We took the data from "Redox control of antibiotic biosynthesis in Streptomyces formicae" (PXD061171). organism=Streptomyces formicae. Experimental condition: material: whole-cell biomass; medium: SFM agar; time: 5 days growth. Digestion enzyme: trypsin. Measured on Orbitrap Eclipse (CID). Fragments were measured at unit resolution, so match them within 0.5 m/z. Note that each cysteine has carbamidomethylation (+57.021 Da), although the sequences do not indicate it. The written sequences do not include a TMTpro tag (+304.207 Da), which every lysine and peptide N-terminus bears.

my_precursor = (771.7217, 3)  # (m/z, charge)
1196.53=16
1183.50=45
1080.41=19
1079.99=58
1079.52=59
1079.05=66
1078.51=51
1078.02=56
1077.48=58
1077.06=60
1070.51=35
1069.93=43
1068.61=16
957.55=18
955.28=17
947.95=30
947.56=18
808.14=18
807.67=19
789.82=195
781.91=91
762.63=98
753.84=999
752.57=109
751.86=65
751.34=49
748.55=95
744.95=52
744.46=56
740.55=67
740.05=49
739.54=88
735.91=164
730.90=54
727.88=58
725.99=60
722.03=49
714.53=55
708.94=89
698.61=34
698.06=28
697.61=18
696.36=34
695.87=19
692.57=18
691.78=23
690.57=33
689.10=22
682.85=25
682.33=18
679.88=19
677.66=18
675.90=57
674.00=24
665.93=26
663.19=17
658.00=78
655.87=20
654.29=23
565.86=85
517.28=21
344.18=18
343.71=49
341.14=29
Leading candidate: DESDGFIDEVTDREILR - 0.99
Modifications: only the fixed ones
Calculated mass: 2312.1457 Da
Precursor error: -1.0 ppm
Bonds covered: 3 of 16
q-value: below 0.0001
Source protein: Threonine synthase (KY5_5473, A0A291QFK9)
Position in protein: 258-274
Taxon: Streptomyces formicae
Precursor neutral mass: 2312.143 Da
Matched peaks:
565.86: y9²⁺
751.34: b4
753.84: y12²⁺
781.91: y13²⁺
1183.50: b8